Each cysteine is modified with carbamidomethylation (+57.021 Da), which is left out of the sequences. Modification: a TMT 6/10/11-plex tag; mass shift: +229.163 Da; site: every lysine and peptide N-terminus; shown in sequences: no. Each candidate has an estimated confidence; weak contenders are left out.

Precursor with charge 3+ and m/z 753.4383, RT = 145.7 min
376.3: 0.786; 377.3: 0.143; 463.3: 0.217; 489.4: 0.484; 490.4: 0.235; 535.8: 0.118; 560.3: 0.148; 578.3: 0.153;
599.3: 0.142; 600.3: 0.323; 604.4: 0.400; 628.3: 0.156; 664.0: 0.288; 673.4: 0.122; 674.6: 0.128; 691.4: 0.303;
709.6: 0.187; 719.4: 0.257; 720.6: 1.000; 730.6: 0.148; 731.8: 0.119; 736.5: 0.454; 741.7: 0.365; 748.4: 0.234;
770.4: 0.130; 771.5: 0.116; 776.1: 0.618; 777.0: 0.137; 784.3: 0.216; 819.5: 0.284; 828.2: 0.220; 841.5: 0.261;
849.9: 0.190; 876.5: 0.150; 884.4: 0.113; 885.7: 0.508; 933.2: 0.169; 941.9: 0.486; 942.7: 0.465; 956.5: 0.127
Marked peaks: [(720.6, "b11 2+"), (376.3, "y1"), (885.7, "b15 2+"), (941.9, "b16 2+"), (489.4, "y2"), (604.4, "y3"), (600.3, "b9 2+"), (691.4, "y4"), (664.0, "b10 2+"), (819.5, "y6"), (841.5, "b6"), (748.4, "y5"), (828.2, "b14 2+"), (709.6, "y11 2+"), (933.2, "b16-H2O 2+"), (876.5, "b15-H2O 2+"), (377.3, "y1 iso1"), (770.4, "b5"), (956.5, "b7"), (673.4, "y4-H2O")]
Candidates, best first:
- VNLTLADLEQLAGSDLK - 99%
Mods: only the fixed ones; Theoretical neutral mass: 2257.2935 Da; Backbone bonds with an ion: 11 of 16; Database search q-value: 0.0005; From protein: Nucleolar protein 8 (NOL8, Q76FK4); Observed mass: 2257.293 Da

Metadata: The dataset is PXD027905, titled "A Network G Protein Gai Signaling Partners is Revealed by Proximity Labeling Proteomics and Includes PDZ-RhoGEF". Biological source: Homo sapiens. Proteins were digested with trypsin. Data were collected with CID fragmentation on Orbitrap Fusion. Fragments were measured at unit resolution, so match them within 0.5 m/z.